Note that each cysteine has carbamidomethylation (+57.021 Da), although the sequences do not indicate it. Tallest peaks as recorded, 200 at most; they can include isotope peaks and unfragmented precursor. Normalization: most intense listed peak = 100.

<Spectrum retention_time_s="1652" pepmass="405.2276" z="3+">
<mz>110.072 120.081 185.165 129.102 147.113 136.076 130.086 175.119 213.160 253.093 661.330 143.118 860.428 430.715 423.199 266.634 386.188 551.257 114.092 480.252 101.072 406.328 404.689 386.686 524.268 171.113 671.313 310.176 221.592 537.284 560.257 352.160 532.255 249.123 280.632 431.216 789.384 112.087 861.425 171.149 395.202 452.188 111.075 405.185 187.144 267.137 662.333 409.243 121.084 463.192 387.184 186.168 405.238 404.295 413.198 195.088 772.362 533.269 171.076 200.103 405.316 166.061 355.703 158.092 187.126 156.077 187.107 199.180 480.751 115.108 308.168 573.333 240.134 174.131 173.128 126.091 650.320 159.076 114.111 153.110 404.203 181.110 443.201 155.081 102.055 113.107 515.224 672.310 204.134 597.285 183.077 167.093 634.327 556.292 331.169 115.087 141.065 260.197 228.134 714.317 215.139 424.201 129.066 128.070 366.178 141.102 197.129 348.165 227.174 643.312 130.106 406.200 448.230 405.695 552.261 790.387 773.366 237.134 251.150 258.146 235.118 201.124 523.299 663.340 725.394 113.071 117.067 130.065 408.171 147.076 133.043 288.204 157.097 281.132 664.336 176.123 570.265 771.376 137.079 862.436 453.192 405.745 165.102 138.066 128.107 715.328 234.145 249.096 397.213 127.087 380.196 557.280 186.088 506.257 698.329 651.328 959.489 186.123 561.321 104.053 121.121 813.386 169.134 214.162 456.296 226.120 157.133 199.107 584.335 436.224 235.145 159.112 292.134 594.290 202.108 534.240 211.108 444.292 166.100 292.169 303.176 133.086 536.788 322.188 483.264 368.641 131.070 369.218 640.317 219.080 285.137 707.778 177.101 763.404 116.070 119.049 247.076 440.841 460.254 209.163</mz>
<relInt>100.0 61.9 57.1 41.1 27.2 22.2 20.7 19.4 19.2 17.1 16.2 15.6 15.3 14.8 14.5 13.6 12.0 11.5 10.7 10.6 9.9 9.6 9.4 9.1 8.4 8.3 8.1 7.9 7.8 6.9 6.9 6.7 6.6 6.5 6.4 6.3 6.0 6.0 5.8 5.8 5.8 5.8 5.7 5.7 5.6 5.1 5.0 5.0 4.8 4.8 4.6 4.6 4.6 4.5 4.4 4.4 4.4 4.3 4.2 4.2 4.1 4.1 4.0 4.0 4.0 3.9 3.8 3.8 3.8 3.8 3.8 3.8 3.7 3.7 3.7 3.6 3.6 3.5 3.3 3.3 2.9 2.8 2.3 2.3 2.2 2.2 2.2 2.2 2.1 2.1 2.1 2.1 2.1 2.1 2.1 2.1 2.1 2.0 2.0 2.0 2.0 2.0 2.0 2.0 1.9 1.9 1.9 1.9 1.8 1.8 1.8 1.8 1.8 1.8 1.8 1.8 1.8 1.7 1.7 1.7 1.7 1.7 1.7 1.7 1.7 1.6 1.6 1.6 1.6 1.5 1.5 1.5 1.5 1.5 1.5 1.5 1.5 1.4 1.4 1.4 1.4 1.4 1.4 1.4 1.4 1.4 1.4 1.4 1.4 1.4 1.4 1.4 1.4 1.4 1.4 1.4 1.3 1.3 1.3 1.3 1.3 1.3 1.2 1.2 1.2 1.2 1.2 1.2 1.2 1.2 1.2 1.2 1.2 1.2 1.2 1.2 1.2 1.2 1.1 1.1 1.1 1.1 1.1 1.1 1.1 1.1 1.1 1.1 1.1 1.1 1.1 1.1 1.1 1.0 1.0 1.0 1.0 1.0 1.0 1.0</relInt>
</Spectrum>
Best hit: (ac)-VLVAQHDVYK
ID confidence: highly likely, 90%
Modified residues: acetylation on the N-terminus; Formula: C56H88N14O16; Precursor mass error: +8.8 ppm; Matched intensity: 40%; Backbone bonds with an ion: 9 of 9; Precursor neutral mass: 1212.661 Da; Residues the ladder does not order: none
Interpreted peaks: y1+ (147.113); y2+ (310.176); y3+ (409.243); y4+ (524.268); y5+ (661.330); y5++ (331.169); y6+ (789.384); y6++ (395.202); y7+ (860.428); y7++ (430.715); y8+ (959.489); y8++ (480.252); y9++ (536.788); y1-H2O+ (129.102); y1-NH3+ (130.086); y2-NH3++ (147.076); y4-H2O+ (506.257); y5-H2O+ (643.312); y6-H2O+ (771.376); y6-NH3+ (772.362); y6-H2O++ (386.188); a1+ (114.092); a2+ (227.174); internal-HDV (352.160); internal-AQHD (452.188); internal-HDVY (515.224); imm(Q) (101.072); imm(H) (110.072); imm(Y) (136.076); imm(H) isotope (111.075); y1-H2O+ isotope (130.106); imm(Y) isotope (137.079); y6-H2O++ isotope (386.686); y6-H2O++ 2nd isotope (387.184); y7++ isotope (431.216); internal-AQHD isotope (453.192); y8++ isotope (480.751); y5+ isotope (662.333); y5+ 2nd isotope (663.340); y6-NH3+ isotope (773.366); y6+ isotope (790.387); y7+ isotope (861.425)

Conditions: The origin of the sample is Homo sapiens. Conditions of this sample: material: liver tissue; method: LC-MS/MS, Q Exactive HF. Proteins were subjected to digestion with trypsin. Fragmentation type: HCD.